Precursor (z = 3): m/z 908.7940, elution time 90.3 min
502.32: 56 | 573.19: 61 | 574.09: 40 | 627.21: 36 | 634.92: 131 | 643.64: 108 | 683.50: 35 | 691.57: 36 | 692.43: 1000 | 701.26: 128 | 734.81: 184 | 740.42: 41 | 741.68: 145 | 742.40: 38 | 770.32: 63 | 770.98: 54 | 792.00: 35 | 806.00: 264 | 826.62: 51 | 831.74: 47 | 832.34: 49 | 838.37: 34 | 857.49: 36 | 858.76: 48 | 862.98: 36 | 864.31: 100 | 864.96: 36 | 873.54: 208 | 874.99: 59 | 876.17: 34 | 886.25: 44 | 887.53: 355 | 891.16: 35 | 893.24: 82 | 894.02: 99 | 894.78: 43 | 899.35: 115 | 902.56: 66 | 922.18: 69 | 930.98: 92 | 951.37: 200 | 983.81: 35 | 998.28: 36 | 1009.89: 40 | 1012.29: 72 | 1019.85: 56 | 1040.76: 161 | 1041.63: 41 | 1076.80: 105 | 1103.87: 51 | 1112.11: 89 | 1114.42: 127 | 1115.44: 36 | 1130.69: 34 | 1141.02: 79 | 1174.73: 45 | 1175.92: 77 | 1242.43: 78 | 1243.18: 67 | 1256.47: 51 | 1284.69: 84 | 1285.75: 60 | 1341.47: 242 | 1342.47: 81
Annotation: 502.32: y6, 701.26: y8, 864.31: y9, 951.37: y10, 1114.42: y11, 1242.43: y13, 1341.47: y14, 886.25: y18++, 634.92: b9++, 692.43: b10++, 770.32: b12++, 806.00: b13++, 887.53: b14++, 930.98: b15++, 1076.80: b17++, 1112.11: b18++, 1115.44: y11 13C, 1342.47: y14 13C
Shortlist:
1. [TMT6plex]-GQWRPVSVEDVGAYSYQAGAAAGR (confident, 99%)
PTMs: a TMT 6/10/11-plex tag on the N-terminus
Error: -0.6 ppm
Matched intensity: 52%
Bond coverage: 11 of 23
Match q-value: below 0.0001
Organism: Mus musculus
Order taken from the database: G1-V6, S7-E9, G19-R24

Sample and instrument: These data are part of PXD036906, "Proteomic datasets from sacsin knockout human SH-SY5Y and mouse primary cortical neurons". The sample originates from Mus musculus. The sample was digested using trypsin. Which fragmentation method? CID. Low-resolution MS/MS; allow 0.5 m/z on fragment masses.